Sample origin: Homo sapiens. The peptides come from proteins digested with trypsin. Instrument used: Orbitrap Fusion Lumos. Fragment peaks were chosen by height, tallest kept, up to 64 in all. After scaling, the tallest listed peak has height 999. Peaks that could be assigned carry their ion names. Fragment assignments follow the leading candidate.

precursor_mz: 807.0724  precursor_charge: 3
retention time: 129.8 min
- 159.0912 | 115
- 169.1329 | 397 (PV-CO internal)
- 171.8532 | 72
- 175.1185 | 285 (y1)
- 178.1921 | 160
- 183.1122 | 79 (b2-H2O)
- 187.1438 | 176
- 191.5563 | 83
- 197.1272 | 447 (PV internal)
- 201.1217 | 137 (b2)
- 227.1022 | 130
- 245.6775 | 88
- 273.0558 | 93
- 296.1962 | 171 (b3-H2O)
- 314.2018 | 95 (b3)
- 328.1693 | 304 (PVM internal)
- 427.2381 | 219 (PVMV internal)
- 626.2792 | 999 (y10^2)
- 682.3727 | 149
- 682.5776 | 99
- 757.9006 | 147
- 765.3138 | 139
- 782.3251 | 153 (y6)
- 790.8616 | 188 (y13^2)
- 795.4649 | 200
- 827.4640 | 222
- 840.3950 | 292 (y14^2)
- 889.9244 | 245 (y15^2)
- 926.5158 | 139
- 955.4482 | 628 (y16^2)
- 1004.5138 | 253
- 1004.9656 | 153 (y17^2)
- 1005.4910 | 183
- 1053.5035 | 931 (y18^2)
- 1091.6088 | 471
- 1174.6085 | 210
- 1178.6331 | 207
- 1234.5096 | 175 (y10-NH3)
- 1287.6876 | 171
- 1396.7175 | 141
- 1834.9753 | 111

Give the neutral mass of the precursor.
Multiplying (m/z − 1.00728) by 3 gives a neutral mass of 2418.195 Da.

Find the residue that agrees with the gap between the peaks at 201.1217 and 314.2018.
The gap equals 113.0801 and corresponds to leucine or isoleucine (L/I), which has a residue mass of 113.0841.

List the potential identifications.
LSIPVMVVTLDPTRDQC(+57.02)FGDR
Estimated confidence: 99%
Competing matches: none close
Probable second peptide in the scan: ISALQSAGVVVSMSPAQLGTTIYK [z=3] - 682.37 = y6 | 827.46 = b9 | 1091.61 = y10 | 1178.63 = y11 | 1396.72 = y13